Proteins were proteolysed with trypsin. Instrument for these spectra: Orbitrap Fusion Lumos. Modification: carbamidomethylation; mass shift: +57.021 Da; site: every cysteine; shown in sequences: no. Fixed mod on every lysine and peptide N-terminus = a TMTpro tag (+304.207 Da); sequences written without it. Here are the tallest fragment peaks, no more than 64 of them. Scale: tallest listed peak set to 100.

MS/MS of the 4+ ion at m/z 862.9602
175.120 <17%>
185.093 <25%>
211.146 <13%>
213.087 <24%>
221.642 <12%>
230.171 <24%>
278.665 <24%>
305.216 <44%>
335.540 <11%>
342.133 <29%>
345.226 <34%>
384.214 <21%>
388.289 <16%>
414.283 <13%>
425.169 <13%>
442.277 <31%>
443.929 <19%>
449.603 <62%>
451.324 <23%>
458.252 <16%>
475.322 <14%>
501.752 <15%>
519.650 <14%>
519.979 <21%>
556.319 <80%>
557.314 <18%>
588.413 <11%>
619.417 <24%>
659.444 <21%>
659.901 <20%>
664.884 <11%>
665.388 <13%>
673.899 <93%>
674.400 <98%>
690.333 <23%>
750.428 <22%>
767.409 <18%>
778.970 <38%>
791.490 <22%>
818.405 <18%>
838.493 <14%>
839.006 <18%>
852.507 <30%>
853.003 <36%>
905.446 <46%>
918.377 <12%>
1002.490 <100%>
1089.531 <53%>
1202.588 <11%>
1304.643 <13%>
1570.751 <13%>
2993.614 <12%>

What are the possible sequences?
HNPNFKPLFPDETTLSPSQTEDVAR [99%]

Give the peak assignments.
175.120 (y1), 345.226 (y3), 818.405 (y7), 905.446 (y8), 1002.490 (y9), 501.752 (y9^2+), 1089.531 (y10), 442.277 (b1), 221.642 (b1^2+), 556.319 (b2), 278.665 (b2^2+), 767.409 (b4), 384.214 (b4^2+), 673.899 (b6^2+), 449.603 (b6^3+), 778.970 (b8^2+), 519.650 (b8^3+), 852.507 (b9^2+), 664.884 (b6-18^2+), 665.388 (b6-17^2+), 414.283 (a1), 185.093 (internal SP), 211.146 (internal PL), 213.087 (internal PD), 342.133 (internal PDE), 305.216 (cleaved tag), 674.400 (b6^2+ isotope), 853.003 (b9^2+ isotope)

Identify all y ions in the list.
y1, y3, y7, y8, y9 and y10.

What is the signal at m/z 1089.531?
m/z 1089.531 = y10; the last 10 residues (SPSQTEDVAR), charge 1+.